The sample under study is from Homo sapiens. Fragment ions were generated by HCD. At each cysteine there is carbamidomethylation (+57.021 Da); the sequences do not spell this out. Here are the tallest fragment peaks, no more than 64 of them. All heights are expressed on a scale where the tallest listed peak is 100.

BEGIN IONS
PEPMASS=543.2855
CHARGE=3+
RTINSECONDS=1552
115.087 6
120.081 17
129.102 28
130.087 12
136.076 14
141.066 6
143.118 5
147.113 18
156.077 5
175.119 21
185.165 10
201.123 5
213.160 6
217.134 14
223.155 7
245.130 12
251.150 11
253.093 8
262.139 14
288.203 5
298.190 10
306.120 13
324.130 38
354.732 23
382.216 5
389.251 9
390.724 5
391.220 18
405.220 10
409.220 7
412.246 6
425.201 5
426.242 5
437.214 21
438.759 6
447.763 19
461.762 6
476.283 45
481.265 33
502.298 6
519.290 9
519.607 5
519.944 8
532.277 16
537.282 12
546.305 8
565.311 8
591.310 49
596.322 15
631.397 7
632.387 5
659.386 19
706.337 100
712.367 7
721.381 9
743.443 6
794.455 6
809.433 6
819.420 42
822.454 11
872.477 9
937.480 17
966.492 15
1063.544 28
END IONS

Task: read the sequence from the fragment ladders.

A precursor at m/z 543.2855 with charge 3+ means a neutral mass of 1626.835 Da.

Stepping through the y ions from the C-terminus, beginning from water plus a proton (19.018):
y1 175.119: +156.101 = R
y2 288.203: +113.084 = L/I
y3 389.251: +101.048 = T
y4 476.283: +87.032 = S
y5 591.310: +115.027 = D
y6 706.337: +115.027 = D
y7 819.420: +113.083 = L/I
y8 966.492: +147.072 = F
y9 1063.544: +97.052 = P
From the final y ion to the whole peptide (MH+): 564.30 = unidentified residues

b ladder, read from the N-terminal end, beginning with a proton (1.007):
b ion 324.130: +323.123 = maybe H + W; order not shown
b ion 437.214: +113.084 = L/I
b ion 565.311: +128.097 = K
b ion 809.433: +244.122 = maybe F + P, or L/I + M; order not shown

These singly charged ions give only part of the sequence: (323.123 Da)LKPFLDDSTLR. I and L are not distinguished.

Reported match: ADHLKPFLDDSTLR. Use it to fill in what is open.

323.123 Da is ADH, whose residues add up to 323.123.
The whole peptide comes to 1626.837 Da, against 1626.835 measured.

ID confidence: 99%
Annotated peaks:
ion	m/z
y6	706.337
y5	591.310
y4	476.283
y7	819.420
b3	324.130
y12(3+)	481.265
y9	1063.544
b4	437.214
y1	175.119
F immonium	120.081
y9(2+)	532.277
y10(2+)	596.322
y8	966.492
internal PF-28	217.134
b3-18	306.120
internal PF	245.130
p-18(3+)	537.282
internal HL	251.150
b7(2+)	405.220
y3	389.251
internal DH	253.093
b5	565.311
y13(3+) iso1	519.944
internal HL-28	223.155
a4	409.220
b8(2+)	461.762
b7	809.433
y2	288.203
y13(3+)	519.607